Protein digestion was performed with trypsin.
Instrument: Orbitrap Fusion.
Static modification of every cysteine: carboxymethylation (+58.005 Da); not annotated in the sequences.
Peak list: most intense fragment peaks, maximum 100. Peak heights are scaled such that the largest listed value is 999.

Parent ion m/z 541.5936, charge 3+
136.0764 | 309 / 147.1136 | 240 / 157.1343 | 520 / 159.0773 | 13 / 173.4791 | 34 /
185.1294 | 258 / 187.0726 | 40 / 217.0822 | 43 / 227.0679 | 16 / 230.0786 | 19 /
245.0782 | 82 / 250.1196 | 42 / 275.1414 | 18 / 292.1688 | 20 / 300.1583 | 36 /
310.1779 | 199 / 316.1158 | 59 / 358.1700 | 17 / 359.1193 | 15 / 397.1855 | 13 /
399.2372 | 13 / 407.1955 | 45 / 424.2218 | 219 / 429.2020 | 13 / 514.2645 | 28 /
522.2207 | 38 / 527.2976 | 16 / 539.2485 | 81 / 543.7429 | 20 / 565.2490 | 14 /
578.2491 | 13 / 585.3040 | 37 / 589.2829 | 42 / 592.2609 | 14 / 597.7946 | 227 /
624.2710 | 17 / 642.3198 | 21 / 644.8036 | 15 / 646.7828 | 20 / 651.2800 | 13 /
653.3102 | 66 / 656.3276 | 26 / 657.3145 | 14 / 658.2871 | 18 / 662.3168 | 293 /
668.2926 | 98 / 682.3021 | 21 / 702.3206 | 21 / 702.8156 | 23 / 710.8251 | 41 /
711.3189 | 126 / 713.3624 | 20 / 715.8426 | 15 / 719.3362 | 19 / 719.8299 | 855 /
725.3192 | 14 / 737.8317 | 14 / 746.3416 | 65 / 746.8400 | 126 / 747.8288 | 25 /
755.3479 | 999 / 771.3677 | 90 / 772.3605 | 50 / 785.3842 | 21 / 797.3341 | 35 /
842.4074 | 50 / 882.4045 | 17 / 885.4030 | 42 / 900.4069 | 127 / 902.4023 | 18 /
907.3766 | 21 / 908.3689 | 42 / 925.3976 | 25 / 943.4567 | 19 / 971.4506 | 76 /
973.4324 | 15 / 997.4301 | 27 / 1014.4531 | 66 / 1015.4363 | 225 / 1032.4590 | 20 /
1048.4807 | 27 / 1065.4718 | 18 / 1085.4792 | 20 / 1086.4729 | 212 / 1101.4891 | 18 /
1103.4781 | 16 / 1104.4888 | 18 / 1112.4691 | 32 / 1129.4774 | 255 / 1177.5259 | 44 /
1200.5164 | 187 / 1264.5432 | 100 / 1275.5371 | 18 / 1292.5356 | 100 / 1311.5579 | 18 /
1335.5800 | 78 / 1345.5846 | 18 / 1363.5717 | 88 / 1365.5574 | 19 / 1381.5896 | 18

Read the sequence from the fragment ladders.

Neutral precursor mass: 1621.759 Da, from m/z 541.5936 at charge 3+.

Take water plus a proton (19.018) as the start and read the y series from the C-terminus:
y1 147.1136: +128.0958 = K
y2 310.1779: +163.0643 = Y
y3 424.2218: +114.0439 = N
y4 539.2485: +115.0267 = D
y5 668.2926: +129.0441 = perhaps E
y6 797.3341: +129.0415 = E
y7 925.3976: +128.0635 = Q
Whole peptide (MH+) minus the last y ion: 697.37 = residues left unassigned

b series, read from the N-terminus, starting from a proton (1.007):
b2 185.1294: +184.1221 = a gap consistent with A + L/I
b3 300.1583: +115.0289 = D
b4 429.2020: +129.0437 = E

Joining the ladders at b 429.2020 and y 925.3976: 269.17 = a gap consistent with L/I + R

Combined: [184.1221]DE[269.17]QE[129.0441]DNYK. These steps give only the mass of each gap.

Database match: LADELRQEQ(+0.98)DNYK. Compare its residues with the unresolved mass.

Gap 184.1221 -> LA (184.121)
Gap 269.17 -> LR (269.185)
Gap 129.0441 -> Q(+0.98) (129.043)
The whole peptide comes to 1621.758 Da, against 1621.759 measured.

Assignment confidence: 99%
Fragment matches: Y immonium at 136.0764, y(1) at 147.1136, a(2) at 157.1343, AD-CO internal at 159.0773, b(2) at 185.1294, AD internal at 187.0726, DE-CO internal at 217.0822, DE-H2O internal at 227.0679, DN internal at 230.0786, DE internal at 245.0782, y(2)-H2O at 292.1688, b(3) at 300.1583, y(2) at 310.1779, ADE internal at 316.1158, Q(+0.98)DN internal at 359.1193, ELR internal at 399.2372, y(3)-NH3 at 407.1955, y(3) at 424.2218, b(4) at 429.2020, DELR internal at 514.2645, y(4)-NH3 at 522.2207, ELRQ internal at 527.2976, y(4) at 539.2485, y(9)-NH3 2+ at 589.2829, y(9) 2+ at 597.7946, y(10)-H2O 2+ at 653.3102, y(10) 2+ at 662.3168, y(5) at 668.2926, y(11)-H2O 2+ at 710.8251, y(11)-NH3 2+ at 711.3189, y(11) 2+ at 719.8299, y(12)-H2O 2+ at 746.3416, y(12)-NH3 2+ at 746.8400, y(12) 2+ at 755.3479, y(6) at 797.3341, y(7)-H2O at 907.3766, y(7)-NH3 at 908.3689, y(7) at 925.3976